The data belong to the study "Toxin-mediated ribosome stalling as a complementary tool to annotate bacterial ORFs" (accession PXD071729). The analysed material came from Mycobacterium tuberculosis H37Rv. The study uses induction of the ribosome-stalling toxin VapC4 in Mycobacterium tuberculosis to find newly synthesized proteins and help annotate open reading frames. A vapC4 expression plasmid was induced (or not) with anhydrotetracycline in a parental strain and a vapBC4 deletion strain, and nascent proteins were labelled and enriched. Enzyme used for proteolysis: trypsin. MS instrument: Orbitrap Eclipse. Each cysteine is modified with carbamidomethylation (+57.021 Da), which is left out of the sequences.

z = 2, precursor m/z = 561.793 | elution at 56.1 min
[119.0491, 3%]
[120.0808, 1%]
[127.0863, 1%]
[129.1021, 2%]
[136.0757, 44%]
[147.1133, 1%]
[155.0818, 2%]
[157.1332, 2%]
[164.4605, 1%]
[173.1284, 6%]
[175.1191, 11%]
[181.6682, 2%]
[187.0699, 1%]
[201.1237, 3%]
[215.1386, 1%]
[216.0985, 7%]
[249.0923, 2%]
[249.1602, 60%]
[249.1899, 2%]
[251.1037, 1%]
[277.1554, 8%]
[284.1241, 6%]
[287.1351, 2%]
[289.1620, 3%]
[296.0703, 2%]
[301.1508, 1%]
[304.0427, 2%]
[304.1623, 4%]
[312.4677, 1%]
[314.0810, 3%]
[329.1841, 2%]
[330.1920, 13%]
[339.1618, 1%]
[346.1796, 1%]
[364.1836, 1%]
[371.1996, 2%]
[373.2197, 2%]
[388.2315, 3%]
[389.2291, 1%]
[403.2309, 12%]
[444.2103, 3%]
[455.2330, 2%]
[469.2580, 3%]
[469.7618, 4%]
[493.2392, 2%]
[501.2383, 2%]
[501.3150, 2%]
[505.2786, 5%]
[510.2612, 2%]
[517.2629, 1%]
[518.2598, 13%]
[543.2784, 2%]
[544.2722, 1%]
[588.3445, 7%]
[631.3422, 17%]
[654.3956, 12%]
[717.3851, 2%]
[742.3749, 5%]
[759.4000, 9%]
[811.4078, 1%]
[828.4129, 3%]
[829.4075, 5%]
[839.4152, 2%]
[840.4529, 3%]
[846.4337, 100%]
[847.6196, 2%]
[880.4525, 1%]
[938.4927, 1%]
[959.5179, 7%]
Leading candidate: YISQIDVER, near certain
Modified residues: none; Explained intensity: 72%; Backbone bonds with an ion: 8 of 8; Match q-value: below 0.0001; From protein: Small ribosomal subunit protein uS15 (rpsO, P9WH55); Location: 69-77; Taxon: Mycobacterium tuberculosis; Precursor neutral mass: 1121.571 Da; Residues the ladder does not order: none
What each peak is: 846.4337 [y7] | 249.1602 [a2] | 136.0757 [imm Y] | 631.3422 [y5] | 518.2598 [y4] | 403.2309 [y3] | 175.1191 [y1] | 759.4000 [y6] | 277.1554 [b2] | 959.5179 [y8] | 216.0985 [internal SQ] | 173.1284 [internal IS-CO] | 742.3749 [y6-NH3] | 829.4075 [y7-NH3] | 304.1623 [y2] | 201.1237 [internal IS] | 444.2103 [internal SQID] | 287.1351 [y2-NH3] | 371.1996 [y6-H2O++] | 329.1841 [internal ISQ] | 364.1836 [b3] | 346.1796 [b3-H2O]